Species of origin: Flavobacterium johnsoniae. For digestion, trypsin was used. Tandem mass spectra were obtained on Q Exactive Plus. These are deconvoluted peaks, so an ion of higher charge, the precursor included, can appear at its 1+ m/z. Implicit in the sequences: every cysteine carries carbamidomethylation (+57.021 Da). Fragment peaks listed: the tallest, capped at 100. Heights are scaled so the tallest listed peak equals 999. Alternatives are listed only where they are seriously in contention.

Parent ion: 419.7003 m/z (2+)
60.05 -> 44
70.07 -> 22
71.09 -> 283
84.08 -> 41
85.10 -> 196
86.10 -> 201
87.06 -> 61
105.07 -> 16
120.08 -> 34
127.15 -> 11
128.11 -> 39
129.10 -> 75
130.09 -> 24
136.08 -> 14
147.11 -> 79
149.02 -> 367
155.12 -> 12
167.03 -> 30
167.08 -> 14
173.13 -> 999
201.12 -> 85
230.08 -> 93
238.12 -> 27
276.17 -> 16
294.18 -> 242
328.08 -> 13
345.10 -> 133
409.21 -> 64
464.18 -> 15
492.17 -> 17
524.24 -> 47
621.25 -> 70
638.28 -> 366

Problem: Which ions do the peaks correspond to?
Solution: a1 60.05; imm(K-17) 84.08; imm(L/I) 86.10; imm(N) 87.06; imm(F) 120.08; y1-18 129.10; y1-17 130.09; y1 147.11; a2 173.13; b2 201.12; internal-ND 230.08; y2-18 276.17; y2 294.18; internal-NDD 345.10; y3 409.21; internal-NDDF 492.17; y4 524.24; y5-17 621.25; y5 638.28

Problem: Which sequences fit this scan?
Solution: SINDDFK, probable; ISNDDFK, unlikely

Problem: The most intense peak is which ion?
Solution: The m/z 173.13 peak is a2, meaning the first 2 residues (SI), charge 1+, minus CO.